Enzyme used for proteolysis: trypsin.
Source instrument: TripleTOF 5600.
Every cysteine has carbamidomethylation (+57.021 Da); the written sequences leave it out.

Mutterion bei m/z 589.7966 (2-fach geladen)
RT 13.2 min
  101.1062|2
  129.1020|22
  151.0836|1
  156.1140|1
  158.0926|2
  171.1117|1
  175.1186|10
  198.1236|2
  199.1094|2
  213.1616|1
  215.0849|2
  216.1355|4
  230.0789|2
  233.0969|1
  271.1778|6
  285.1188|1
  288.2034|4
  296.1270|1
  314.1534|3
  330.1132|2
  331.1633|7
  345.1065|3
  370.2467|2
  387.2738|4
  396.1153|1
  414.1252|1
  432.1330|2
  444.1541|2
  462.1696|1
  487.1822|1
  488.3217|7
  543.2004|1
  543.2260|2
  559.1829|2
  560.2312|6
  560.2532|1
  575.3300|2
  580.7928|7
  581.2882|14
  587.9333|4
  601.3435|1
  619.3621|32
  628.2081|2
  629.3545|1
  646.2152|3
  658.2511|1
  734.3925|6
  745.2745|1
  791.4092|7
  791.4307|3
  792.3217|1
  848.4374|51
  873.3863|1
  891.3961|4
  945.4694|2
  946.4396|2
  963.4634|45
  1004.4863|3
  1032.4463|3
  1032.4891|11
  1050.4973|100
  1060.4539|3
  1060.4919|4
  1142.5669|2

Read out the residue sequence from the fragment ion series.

At charge 2+, a precursor m/z of 589.7966 gives a neutral mass of 1177.579 Da.

y ladder as read from the C-terminus, with water plus a proton (19.018) as the base:
y1 175.1186: +156.1008 = R
y2 288.2034: +113.0848 = L/I
y3 387.2738: +99.0704 = V
y4 488.3217: +101.0479 = T
y5 619.3621: +131.0404 = M
y6 734.3925: +115.0304 = D
y7 791.4092: +57.0167 = G
y8 848.4374: +57.0282 = G
y9 963.4634: +115.0260 = D
y10 1050.4973: +87.0339 = S
Step from the last y ion to MH+: 128.09 = K

b-ion series, N-terminus onward, starting at 1.007 (a proton):
b2 216.1355: +215.1282 = possibly K + S (order not shown)
b3 331.1633: +115.0278 = D
b ion 560.2312: +229.0679 = possibly D + N (order not shown)
b ion 792.3217: +232.0905 = possibly M + T (order not shown)
b ion 891.3961: +99.0744 = V
b ion 1004.4863: +113.0902 = L/I
From the last b ion to the whole peptide (MH+ - H2O): 156.09 = R

The spectrum is assigned to KSDGGDMTVIR, calculated mass 1177.576 Da. The ladders do not distinguish L from I.

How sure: almost certain
Labelled peaks: 101.11 [a1]; 158.09 [y1-NH3]; 175.12 [y1]; 198.12 [b2-H2O]; 199.11 [b2-NH3]; 213.16 [int VI]; 215.08 [int MT-H2O]; 216.14 [b2]; 230.08 [int DGG]; 233.10 [int MT]; 271.18 [y2-NH3]; 288.20 [y2]; 331.16 [b3]; 345.11 [int DGGD]; 370.25 [y3-NH3]; 387.27 [y3]; 488.32 [y4]; 543.20 [b6-NH3]; 560.23 [b6]; 580.79 [p-H2O++]; 581.29 [p-NH3++]; 601.34 [y5-H2O]; 619.36 [y5]; 734.39 [y6]; 791.41 [y7]; 792.32 [b8]; 848.44 [y8]; 873.39 [b9-H2O]; 891.40 [b9]; 946.44 [y9-NH3]; 963.46 [y9]; 1004.49 [b10]; 1032.49 [y10-H2O]; 1050.50 [y10]